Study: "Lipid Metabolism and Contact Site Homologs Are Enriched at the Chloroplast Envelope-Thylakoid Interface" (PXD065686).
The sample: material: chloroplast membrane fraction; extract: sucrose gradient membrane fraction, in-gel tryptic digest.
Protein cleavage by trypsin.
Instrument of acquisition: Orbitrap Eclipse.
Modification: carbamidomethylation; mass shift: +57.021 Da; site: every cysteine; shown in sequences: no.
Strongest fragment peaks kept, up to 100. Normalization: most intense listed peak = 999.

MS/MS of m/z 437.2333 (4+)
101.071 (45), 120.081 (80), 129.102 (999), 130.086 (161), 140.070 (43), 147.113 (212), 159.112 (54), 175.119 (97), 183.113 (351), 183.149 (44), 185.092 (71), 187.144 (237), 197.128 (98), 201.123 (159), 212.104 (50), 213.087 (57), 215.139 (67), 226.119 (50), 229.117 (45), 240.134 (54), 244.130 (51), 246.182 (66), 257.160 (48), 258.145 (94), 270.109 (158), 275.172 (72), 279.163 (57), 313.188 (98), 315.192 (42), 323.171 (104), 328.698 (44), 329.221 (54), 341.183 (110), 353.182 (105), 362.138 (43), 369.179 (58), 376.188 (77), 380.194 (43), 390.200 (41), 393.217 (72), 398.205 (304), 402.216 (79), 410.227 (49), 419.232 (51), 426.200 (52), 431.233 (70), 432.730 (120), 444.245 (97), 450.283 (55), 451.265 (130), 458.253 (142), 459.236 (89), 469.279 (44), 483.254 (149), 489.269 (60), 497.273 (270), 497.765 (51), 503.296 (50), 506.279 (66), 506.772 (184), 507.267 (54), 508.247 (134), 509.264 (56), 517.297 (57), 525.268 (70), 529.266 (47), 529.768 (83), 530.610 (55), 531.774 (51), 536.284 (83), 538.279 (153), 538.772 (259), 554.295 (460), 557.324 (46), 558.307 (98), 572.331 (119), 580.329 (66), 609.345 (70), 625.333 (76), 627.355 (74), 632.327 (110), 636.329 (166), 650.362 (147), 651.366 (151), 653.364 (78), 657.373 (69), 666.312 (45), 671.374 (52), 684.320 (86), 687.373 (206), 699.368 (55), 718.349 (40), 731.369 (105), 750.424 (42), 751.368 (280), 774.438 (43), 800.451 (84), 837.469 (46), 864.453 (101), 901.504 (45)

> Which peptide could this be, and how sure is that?
GVKPDGVQTLDKDM[Oxidation]VK (confidence 99%)

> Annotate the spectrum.
ion	m/z
immonium Q	101.07
a2	129.10
y1-NH3	130.09
y1	147.11
b4-NH3^2	183.11
internal PD-CO	185.09
internal TL-CO	187.14
internal TL-H2O	197.13
internal LD-CO	201.12
internal PD	213.09
internal TL	215.14
internal LD	229.12
b5-H2O^2	240.13
internal DK	244.13
y2	246.18
internal PDG	270.11
y3-CH4SO	329.22
internal KPD	341.18
internal DM[Oxidation]V	362.14
internal PDGV	369.18
y6^2	376.19
y3	393.22
internal KPDG	398.21
y7^2	432.73
y4-CH4SO	444.25
a5	469.28
y8^2	483.25
b5	497.27
y4	508.25
y14^3	530.61
b6-H2O	536.28
y9-H2O^2	538.28
y9-NH3^2	538.77
b6	554.30
y11^2	625.33
b7	653.36
y6-CH4SO	687.37
y13-CH4SO^2	699.37
y13^2	731.37
y6	751.37
y7-CH4SO	800.45
y7	864.45
y8-CH4SO	901.50

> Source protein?
Translation initiation factor IF-2, chloroplastic (KIW84_010146, A0A9D4YJ53, Pisum sativum), residues 442 to 457.

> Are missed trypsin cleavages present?
1, C-terminal to K12.